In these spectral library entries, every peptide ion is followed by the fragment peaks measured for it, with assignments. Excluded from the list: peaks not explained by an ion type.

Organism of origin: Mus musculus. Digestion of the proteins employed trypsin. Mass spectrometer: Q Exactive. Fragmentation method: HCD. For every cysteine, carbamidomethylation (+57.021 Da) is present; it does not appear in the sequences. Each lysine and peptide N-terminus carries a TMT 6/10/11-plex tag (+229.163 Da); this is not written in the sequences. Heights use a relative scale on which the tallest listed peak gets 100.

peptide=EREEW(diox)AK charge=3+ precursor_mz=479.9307
102.056: 26.2 <imm(E)>
112.087: 8.8 <imm(R-NH3)>
230.170: 100.0 <tag ion>
258.161: 8.9 <b2²⁺>
331.219: 13.0 <a1>
359.213: 38.4 <b1>
376.276: 68.4 <y1>
387.203: 8.4 <b4²⁺>
447.314: 46.2 <y2>
496.239: 9.9 <b5²⁺>
498.288: 15.8 <b2-NH3>
627.331: 17.2 <b3-NH3>
648.355: 15.2 <y3-NH3>
665.383: 11.6 <y3>
773.394: 9.9 <b4>
Assignment confidence: 0.90